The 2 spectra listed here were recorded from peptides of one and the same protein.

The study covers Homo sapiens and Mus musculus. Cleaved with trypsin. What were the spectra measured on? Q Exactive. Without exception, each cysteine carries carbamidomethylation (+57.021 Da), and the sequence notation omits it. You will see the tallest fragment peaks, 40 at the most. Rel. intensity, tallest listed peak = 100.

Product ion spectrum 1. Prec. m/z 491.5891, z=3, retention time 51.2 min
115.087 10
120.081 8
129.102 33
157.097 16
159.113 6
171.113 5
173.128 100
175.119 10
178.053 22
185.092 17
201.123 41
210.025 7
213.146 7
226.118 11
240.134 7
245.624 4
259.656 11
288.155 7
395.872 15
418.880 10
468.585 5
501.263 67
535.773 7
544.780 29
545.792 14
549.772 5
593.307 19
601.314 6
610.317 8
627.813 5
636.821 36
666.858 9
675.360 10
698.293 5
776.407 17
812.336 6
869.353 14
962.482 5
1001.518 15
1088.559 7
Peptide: SLSPSPQTGKPSMR
Assignment confidence: near certain
Assignments:
175.119,y1
245.624,y4^2
675.360,y6
776.407,y7
1001.518,y9
501.263,y9^2
1088.559,y10
544.780,y10^2
593.307,y11^2
395.872,y11^3
636.821,y12^2
201.123,b2
288.155,b3
601.314,y5-NH3
535.773,y10-H2O^2
627.813,y12-H2O^2
173.128,a2
157.097,int. SP-CO
185.092,int. SP
226.118,int. PQ

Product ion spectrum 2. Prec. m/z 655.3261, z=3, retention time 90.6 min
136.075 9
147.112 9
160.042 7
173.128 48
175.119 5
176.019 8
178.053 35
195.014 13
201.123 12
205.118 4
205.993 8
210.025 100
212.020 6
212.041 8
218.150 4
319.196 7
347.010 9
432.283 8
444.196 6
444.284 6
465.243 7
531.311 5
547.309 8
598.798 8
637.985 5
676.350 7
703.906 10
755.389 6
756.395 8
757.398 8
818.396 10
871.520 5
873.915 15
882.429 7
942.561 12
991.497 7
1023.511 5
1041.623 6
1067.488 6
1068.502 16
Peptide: SLQCENLKDTVEN[Deamidated]LTAK
Assignment confidence: near certain
Assignments:
147.112,y1
218.150,y2
319.196,y3
432.283,y4
547.309,y5
676.350,y6
991.497,y9
818.396,y14^2
882.429,y15^2
201.123,b2
873.915,b15^2
757.398,y7-H2O
173.128,a2

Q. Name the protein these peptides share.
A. Sperm-associated antigen 5 (SPAG5, Q96R06, Homo sapiens).

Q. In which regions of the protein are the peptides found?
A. SLSPSPQTGKPSMR (10-23), SLQCENLKDTVENLTAK (835-851).

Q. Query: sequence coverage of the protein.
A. That is 31 of 1193 residues, so 3%.